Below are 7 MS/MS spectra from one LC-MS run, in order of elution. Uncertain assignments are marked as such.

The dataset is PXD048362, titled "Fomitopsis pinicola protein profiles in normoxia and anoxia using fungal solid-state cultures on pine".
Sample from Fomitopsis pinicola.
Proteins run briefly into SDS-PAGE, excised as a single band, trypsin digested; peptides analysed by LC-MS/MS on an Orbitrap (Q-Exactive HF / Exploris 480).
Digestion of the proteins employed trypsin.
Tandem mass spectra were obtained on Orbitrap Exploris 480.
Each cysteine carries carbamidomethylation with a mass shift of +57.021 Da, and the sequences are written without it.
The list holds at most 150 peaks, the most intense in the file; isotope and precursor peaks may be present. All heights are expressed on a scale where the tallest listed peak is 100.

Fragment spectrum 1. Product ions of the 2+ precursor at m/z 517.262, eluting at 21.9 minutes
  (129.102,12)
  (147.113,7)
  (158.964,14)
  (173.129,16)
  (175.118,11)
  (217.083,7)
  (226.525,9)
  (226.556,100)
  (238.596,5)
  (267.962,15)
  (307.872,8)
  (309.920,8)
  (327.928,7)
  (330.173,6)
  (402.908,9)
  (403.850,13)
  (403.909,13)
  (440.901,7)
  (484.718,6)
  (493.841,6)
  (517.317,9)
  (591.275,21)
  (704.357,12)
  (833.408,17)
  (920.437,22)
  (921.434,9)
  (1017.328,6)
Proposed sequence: LSEIDETAR
How sure: 99%
PTMs: none
Share of listed intensity explained: 30%
Neutral mass: 1032.509 Da
Residues whose order the peaks leave open: D5-A8
Peak assignments: 175.118 y1, 591.275 y5, 704.357 y6, 833.408 y7, 920.437 y8, 330.173 y3-NH3, 173.129 a2, 921.434 y8 13C

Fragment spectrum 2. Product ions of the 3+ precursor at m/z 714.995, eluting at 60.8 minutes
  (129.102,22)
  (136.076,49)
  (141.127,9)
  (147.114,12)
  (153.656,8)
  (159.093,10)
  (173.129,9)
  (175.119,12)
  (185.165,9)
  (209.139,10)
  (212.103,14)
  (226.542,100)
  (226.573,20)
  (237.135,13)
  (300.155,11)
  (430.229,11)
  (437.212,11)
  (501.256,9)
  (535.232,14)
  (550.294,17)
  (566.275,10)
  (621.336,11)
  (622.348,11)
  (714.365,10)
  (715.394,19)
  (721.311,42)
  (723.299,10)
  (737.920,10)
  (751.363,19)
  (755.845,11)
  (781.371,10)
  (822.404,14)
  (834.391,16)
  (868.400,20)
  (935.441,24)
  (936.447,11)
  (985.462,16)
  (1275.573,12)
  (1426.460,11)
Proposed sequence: HVAELACSPNETIWNMDR
How sure: 99%
PTMs: only the fixed ones
Share of listed intensity explained: 37%
Protein: Alcohol dehydrogenase iron-type/glycerol dehydrogenase GldA domain-containing protein (FOMPIDRAFT_1024639, S8FJF4)
Protein positions: 331-348
Neutral mass: 2141.963 Da
Residues whose order the peaks leave open: H1-V2, A3-E4, P9-E11, N15-D17
Peak assignments: 175.119 y1, 535.232 y4, 721.311 y5, 834.391 y6, 935.441 y7, 1275.573 y10, 237.135 b2, 437.212 b4, 550.294 b5, 621.336 b6, 781.371 b7, 868.400 b8, 209.139 a2, 300.155 int VAE, 159.093 W immonium, 936.447 y7 13C

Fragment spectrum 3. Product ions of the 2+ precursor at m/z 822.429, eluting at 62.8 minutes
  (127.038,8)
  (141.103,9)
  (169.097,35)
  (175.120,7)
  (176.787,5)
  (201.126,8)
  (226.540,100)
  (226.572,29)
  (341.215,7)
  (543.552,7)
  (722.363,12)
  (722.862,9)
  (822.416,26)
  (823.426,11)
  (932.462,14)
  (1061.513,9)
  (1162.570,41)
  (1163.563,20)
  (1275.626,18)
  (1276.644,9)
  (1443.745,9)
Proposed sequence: ISPAITEEASEELVR
How sure: 90%
PTMs: none
Share of listed intensity explained: 32%
Protein: DNA replication licensing factor MCM4 (FOMPIDRAFT_141428, S8F3R6)
Protein positions: 748-762
Neutral mass: 1642.843 Da
Residues whose order the peaks leave open: I1-S2, P3-A4, E8-V14
Peak assignments: 175.120 y1, 932.462 y8, 1061.513 y9, 1162.570 y10, 1275.626 y11, 1443.745 y13, 722.363 y13(2+), 201.126 b2, 722.862 y13(2+) 13C

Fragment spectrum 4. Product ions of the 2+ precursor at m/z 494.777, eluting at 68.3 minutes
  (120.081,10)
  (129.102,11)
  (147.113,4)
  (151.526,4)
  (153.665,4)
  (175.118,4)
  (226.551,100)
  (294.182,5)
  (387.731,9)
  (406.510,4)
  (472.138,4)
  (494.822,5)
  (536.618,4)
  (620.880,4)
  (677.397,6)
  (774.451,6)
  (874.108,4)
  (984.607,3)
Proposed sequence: (+42.01)-ATPQLAAFK
How sure: 99%
PTMs: acetylation on the N-terminus
Share of listed intensity explained: 27%
Protein: Multifunctional fusion protein (FOMPIDRAFT_1060130, S8E819)
Protein positions: 2-10
Neutral mass: 987.539 Da
Residues whose order the peaks leave open: A1-T2, Q4-A7
Peak assignments: 147.113 y1, 294.182 y2, 677.397 y6, 774.451 y7, 387.731 y7(2+), 129.102 y1-H2O, 120.081 F immonium

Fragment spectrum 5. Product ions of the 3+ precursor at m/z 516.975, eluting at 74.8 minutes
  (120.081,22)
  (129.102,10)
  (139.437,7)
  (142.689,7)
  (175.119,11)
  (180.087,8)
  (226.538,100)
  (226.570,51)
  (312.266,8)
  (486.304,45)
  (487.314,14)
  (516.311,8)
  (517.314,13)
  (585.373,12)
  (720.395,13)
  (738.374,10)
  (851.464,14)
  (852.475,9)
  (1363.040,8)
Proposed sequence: LHTGLSELLVPLTR
How sure: 90%
PTMs: none
Share of listed intensity explained: 25%
Neutral mass: 1547.903 Da
Residues whose order the peaks leave open: L1-E7, P11-T13
Peak assignments: 175.119 y1, 486.304 y4, 585.373 y5, 738.374 b7, 851.464 b8

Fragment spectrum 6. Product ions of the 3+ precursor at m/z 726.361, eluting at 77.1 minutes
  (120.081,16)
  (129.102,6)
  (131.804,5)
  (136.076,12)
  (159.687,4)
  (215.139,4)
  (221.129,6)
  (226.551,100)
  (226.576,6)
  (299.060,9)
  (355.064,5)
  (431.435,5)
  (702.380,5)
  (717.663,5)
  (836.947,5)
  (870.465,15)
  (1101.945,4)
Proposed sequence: FTEQFVSHALM(+15.99)PALDAVER
How sure: 60%
Neutral mass: 2176.061 Da
Peak assignments: 702.380 y6, 870.465 y8, 221.129 a2, 120.081 F immonium

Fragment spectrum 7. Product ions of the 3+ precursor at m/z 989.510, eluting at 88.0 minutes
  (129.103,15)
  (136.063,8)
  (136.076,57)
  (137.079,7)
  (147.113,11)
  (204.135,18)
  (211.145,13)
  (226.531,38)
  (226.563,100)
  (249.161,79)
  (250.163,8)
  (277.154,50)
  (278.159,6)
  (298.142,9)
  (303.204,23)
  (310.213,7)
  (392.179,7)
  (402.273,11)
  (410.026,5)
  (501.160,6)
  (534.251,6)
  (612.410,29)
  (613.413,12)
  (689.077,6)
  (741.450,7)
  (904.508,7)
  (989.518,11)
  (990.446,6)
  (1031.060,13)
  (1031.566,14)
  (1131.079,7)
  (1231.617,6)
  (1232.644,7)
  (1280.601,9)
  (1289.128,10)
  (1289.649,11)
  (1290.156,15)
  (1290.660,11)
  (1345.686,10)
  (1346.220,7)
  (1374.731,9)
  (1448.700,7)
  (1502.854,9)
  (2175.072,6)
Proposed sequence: IYIDSNSNPEAFLKENNLYEPLVVGK
How sure: 90%
PTMs: none
Share of listed intensity explained: 58%
Neutral mass: 2965.508 Da
Residues whose order the peaks leave open: I1-Y2, S5-N6, S7-K14, E15-L18, P21-L22
Peak assignments: 147.113 y1, 204.135 y2, 303.204 y3, 402.273 y4, 612.410 y6, 741.450 y7, 904.508 y8, 1374.731 y12, 1131.079 y20(2+), 1231.617 y22(2+), 1289.128 y23(2+), 1345.686 y24(2+), 277.154 b2, 129.103 y1-H2O, 249.161 a2, 211.145 int PL, 298.142 int PEA, 310.213 int PLV, 392.179 int YID, 136.076 Y immonium, 137.079 Y immonium 13C, 250.163 a2 13C, 278.159 b2 13C, 613.413 y6 13C